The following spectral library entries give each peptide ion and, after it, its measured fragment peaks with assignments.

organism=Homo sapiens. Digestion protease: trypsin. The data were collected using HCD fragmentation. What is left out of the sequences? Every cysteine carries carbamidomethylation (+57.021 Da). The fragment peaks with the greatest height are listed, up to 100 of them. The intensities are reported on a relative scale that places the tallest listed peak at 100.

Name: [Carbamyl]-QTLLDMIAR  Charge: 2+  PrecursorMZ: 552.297
195.076: 11.44
197.127: 3.18
199.179: 1.02
204.239: 1.21
210.087: 3.55
211.071: 3.02
212.067: 1.16
212.102: 5.57
213.086: 1.10
229.130: 1.68 "y2-NH3"
238.081: 11.52
242.150: 1.10
245.616: 1.17
246.155: 15.20 "y2"
247.074: 1.39 "internal-DM"
255.108: 24.72 "b2-H2O"
256.092: 11.08 "b2-NH3"
262.084: 1.06
273.118: 19.60 "b2"
280.165: 9.38
287.171: 1.11
297.156: 8.03
308.160: 5.85
323.170: 18.84
325.150: 3.00
325.185: 1.34
340.200: 6.23
341.180: 6.51
349.182: 1.30
350.238: 1.05
351.166: 9.80
358.206: 1.14 "a3"
359.238: 10.69 "y3"
360.158: 2.87 "internal-LDM"
368.192: 11.58 "b3-H2O"
369.175: 8.07 "b3-NH3"
386.202: 5.42 "b3"
393.248: 1.03
431.198: 1.13 "internal-DMIA"
436.255: 1.11
457.758: 1.82 "y8-H2O 2+"
464.249: 1.11
481.759: 6.11
490.280: 38.75 "y4"
499.283: 1.69 "b4"
512.782: 17.35
513.276: 10.43
521.789: 7.59
532.320: 9.28
534.775: 1.04
535.284: 3.24
536.271: 3.52
538.334: 11.63
548.352: 1.23
557.343: 3.50
573.337: 1.52
576.311: 3.23
579.272: 1.63
605.306: 75.54 "y5"
700.379: 1.33 "y6-H2O"
701.384: 1.61
705.350: 4.94
706.352: 7.31
718.389: 100.00 "y6"
728.378: 3.31
794.420: 4.51
804.433: 1.11
805.423: 3.77
815.479: 1.16
816.475: 1.89
831.472: 28.27 "y7"
857.454: 13.04
865.457: 3.29
917.501: 3.33
918.506: 5.67
925.508: 3.23
932.520: 56.64 "y8"
942.506: 3.96
943.524: 1.39
962.511: 3.67
978.229: 1.00
1042.611: 1.11
Chance of being right: 99%

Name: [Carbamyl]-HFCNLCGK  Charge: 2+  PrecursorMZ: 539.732
83.061: 1.72
84.045: 2.30
84.081: 23.72 "imm(K-NH3)"
86.097: 26.20 "imm(L/I)"
86.102: 1.48
101.071: 1.73
101.108: 2.00 "imm(K)"
102.055: 1.46
105.066: 1.51
110.072: 77.05 "imm(H)"
116.017: 1.63
120.081: 16.97 "imm(F)"
127.087: 1.43
129.102: 34.91 "y1-H2O"
130.086: 12.19 "y1-NH3"
133.043: 13.75 "imm(C(cam))"
136.051: 1.86
136.076: 5.79
138.066: 5.00
147.113: 17.63 "y1"
153.077: 41.77 "a1"
173.092: 1.53
173.129: 2.48
181.072: 36.79 "b1"
186.124: 11.45 "y2-H2O"
187.108: 1.72 "y2-NH3"
191.118: 5.02
201.123: 1.90
204.134: 42.19 "y2"
218.060: 1.85 "internal-CG"
226.118: 3.88
257.140: 21.22
260.126: 2.43
265.119: 2.36
272.171: 1.61
275.079: 1.42 "internal-CN"
283.118: 11.54
285.134: 22.13
295.661: 2.28
300.062: 1.51
308.106: 2.43 "internal-FC"
309.659: 1.85
311.113: 1.69
322.651: 1.41
328.141: 15.70 "b2"
336.146: 2.52
347.138: 2.49 "y3-NH3"
352.204: 2.47
364.118: 1.49
364.165: 42.36 "y3"
366.205: 1.90
380.134: 4.13
384.151: 1.51
388.163: 7.36 "internal-CNL"
422.151: 3.90 "internal-FCN"
443.149: 10.58
463.717: 1.39
471.145: 9.37
472.725: 1.63
477.251: 11.83 "y4"
485.712: 1.47
494.179: 5.75
507.238: 1.40
509.222: 1.96
517.787: 1.41
518.229: 100.00
523.324: 1.47
531.218: 64.16 "prec-NH3 2+"
535.233: 4.13 "internal-FCNL"
557.193: 2.48
559.204: 8.97
574.264: 1.93 "y5-NH3"
585.188: 21.67 "b4-NH3"
586.184: 6.11
590.320: 1.43
591.290: 24.44 "y5"
602.211: 4.05 "b4"
602.966: 1.52
610.287: 5.36
619.799: 1.74
644.297: 5.08
650.334: 1.52
670.273: 5.80
672.289: 13.16
693.358: 2.02
698.269: 16.85 "b5-NH3"
716.285: 1.40
734.296: 5.01 "y6-NH3"
751.322: 34.50 "y6"
753.319: 4.62
757.361: 2.14
767.289: 1.82
768.417: 1.94
784.440: 1.87
808.468: 1.74
832.323: 1.86
858.299: 4.62 "b6-NH3"
889.356: 1.60
898.393: 33.30 "y7"
1049.689: 1.43
Chance of being right: 99%